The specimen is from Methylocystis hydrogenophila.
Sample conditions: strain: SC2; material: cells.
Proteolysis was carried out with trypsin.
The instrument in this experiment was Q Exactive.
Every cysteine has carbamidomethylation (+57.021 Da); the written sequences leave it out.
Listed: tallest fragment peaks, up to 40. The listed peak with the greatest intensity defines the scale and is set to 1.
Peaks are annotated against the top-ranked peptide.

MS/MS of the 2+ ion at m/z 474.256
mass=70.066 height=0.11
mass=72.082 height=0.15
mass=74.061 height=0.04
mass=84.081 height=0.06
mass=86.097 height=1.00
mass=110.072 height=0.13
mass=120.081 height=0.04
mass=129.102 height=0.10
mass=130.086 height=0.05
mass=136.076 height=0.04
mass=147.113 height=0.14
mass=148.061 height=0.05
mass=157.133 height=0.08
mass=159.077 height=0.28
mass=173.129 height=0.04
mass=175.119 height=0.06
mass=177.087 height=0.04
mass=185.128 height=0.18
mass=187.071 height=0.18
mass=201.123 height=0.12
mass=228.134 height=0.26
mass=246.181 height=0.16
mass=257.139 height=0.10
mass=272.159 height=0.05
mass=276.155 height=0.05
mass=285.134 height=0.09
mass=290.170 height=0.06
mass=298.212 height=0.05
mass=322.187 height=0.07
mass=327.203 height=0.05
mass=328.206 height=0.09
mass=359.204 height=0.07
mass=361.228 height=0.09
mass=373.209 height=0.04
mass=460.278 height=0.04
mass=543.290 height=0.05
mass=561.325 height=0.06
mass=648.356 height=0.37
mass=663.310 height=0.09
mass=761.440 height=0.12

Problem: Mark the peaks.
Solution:
m/z 74.061: Imm-T
m/z 84.081: Imm-K-NH3
m/z 86.097: Imm-L/I
m/z 129.102: y_1-H2O
m/z 130.086: y_1-NH3
m/z 147.113: y_1
m/z 157.133: internal-AI-CO
m/z 159.077: a_2
m/z 173.129: internal-IS-CO
m/z 185.128: internal-AI
m/z 187.071: b_2
m/z 201.123: internal-IS
m/z 272.159: a_3
m/z 276.155: y_2
m/z 373.209: internal-AIST
m/z 460.278: y_4
m/z 561.325: y_5
m/z 648.356: y_6
m/z 761.440: y_7

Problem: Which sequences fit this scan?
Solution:
- DAISTALEK (99%)